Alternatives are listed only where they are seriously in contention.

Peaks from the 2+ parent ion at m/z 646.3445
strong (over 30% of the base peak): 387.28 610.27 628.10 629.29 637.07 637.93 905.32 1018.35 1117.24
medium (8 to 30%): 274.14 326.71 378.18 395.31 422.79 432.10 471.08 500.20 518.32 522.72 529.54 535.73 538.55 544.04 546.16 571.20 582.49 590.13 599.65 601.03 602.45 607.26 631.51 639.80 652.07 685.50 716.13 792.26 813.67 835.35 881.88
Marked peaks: 274.14 -> y_2, 387.28 -> y_3, 500.20 -> y_4, 792.26 -> b_8, 905.32 -> b_9, 1018.35 -> b_10, 637.07 -> precursor-H2O++
Possible identities:
- LIAAAQS[Phospho]GLP[Oxidation]VR, 45%
- none of these, 55%
Observed mass: 1290.674 Da

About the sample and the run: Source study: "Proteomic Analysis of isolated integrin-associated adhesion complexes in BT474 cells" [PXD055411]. Sample: Homo sapiens. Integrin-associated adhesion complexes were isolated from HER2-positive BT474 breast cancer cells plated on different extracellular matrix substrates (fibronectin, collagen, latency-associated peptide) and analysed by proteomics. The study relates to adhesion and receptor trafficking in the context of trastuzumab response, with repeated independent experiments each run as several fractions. Experimental condition: strain: BT474; material: isolated integrin-associated adhesion complexes. Instrument = LTQ FT. MS2 resolution: low (0.5 m/z tolerance).